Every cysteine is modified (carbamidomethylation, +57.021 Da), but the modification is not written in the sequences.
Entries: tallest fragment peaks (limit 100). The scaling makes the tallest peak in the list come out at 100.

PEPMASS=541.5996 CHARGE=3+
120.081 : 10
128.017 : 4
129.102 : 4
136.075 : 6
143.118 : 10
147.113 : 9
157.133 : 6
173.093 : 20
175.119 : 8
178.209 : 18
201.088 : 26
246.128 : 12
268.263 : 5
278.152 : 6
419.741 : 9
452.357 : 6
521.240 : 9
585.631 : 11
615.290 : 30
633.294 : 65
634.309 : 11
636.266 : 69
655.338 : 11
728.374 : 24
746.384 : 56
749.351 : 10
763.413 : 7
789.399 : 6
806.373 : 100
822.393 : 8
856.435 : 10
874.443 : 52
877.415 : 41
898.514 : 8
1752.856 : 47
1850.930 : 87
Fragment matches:
y(1)+ +K: 147.113
y(2)+ +M: 278.152
y(4)+ +NE: 521.240
y(5)+ +D: 636.266
y(6)+ +L: 749.351
y(7)+ +G: 806.373
y(8)+ +A: 877.415
b(5)+: 633.294
b(6)+ +L: 746.384
b(8)+ +AG: 874.443
y(1)-H2O+: 129.102
b(5)-H2O+: 615.290
b(6)-H2O+: 728.374
b(8)-H2O+: 856.435
AE-CO internal: 173.093
AE internal: 201.088
immonium F: 120.081
Sequence: EFRAELAGLDNEMK (99%)
Modified residues: none | Precursor mass error: -0.0 ppm | Backbone bonds with an ion: 8 of 13 | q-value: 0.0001 | Neutral mass: 1621.777 Da | Order not fixed by the main ion series: E1-E5, N11-E12

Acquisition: The study's record names Spodoptera frugiperda and Trichoplusia ni. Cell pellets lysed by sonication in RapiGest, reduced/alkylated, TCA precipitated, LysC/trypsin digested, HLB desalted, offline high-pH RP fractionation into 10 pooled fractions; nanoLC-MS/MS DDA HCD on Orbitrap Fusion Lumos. Conditions of this sample: strain: High Five; material: cells; extract: tryptic peptides, high pH reversed-phase prefractionated; method: MaxQuant Andromeda peak list, HCD FTMS. The digest was prepared with trypsin. These are deconvoluted peaks, so an ion of higher charge, the precursor included, can appear at its 1+ m/z.